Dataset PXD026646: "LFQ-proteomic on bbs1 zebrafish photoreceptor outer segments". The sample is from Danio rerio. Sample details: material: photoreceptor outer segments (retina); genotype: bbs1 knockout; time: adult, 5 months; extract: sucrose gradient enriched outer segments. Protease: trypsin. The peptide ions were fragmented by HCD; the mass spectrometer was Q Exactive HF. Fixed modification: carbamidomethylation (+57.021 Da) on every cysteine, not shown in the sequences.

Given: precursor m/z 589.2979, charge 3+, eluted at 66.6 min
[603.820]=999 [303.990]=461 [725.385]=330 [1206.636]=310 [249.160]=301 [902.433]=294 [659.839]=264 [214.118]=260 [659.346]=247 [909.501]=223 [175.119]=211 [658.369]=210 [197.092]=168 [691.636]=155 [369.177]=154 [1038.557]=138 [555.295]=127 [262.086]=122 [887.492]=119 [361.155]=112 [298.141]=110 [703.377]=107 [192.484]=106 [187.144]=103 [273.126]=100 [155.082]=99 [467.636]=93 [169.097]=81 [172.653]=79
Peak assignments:
y1+ +R: 175.119
y5+: 725.385
y7+ +AI: 909.501
y8+ +E: 1038.557
y9++ +A: 555.295
y10+ +P: 1206.636
y10++: 603.820
y12++ +AQ: 703.377
b2+ +VN: 214.118
b3+ +M[+15.9949]: 361.155
y11-NH3++: 659.346
b2-NH3+: 197.092
int(PA): 169.097
int(NM[+15.9949]): 262.086
int(PAE): 298.141
int(PAEA): 369.177
Rank 1: VNM[+15.9949]AQPAEAIHNWIR 99%
Chemical formula: C77H120N24O22S
Theoretical neutral mass: 1764.8730 Da
Mass error: -0.6 ppm
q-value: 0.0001
From protein: 10-formyltetrahydrofolate dehydrogenase (aldh1l2, A0A8M1RK21)
Position in protein: 233-247
Protein's organism: Danio rerio
Precursor neutral mass: 1764.872 Da
Residues whose order the peaks leave open: V1-N2, A4-Q5, A9-I10, H11-I14